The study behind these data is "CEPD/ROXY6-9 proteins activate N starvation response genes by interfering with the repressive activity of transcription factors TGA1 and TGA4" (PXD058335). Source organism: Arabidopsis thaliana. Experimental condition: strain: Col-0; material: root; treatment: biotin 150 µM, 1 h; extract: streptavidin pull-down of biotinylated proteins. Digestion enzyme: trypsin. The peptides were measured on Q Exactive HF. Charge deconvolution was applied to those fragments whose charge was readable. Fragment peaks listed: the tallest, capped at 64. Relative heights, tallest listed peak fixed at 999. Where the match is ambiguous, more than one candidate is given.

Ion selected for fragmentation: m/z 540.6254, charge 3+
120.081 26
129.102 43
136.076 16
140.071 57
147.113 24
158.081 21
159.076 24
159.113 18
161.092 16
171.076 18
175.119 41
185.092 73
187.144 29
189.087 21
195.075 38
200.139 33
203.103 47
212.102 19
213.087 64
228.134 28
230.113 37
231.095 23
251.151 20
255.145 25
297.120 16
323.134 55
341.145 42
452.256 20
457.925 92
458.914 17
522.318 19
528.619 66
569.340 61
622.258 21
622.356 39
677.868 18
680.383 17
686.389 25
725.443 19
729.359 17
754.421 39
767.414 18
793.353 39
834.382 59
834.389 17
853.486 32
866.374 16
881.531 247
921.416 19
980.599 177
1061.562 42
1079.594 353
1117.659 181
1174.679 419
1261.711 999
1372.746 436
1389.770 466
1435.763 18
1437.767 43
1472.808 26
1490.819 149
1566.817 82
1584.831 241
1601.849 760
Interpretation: ETQSGHVGVRPSIPR
ID confidence: 99%
Formula: C68H114N24O22; Monoisotopic mass: 1618.8540 Da; Mass error: +0.3 ppm; Stretches of unproven order: G8-V9, P11-P14
Peak assignments:
ion	m/z
y_12+	1261.71
y_13+	1389.77
y_13-NH3+	1372.75
y_11+	1174.68
y_8+	881.53
y_10+	1117.66
y_9+	980.60
y_14+	1490.82
int(PS)	185.09
b_2-H2O+	213.09
y_5+	569.34
a_2+	203.10
b_3-H2O+	341.15
y_1+	175.12
y_12-H2O++	622.36
int(TQ)	230.11
y_4-NH3++	228.13
y_14-H2O+	1472.81
y_13-H2O++	686.39
y_2-NH3+	255.15
b_2+	231.10
b_6-H2O+	622.26
int(TQ-H2O)	212.10
y_6+	725.44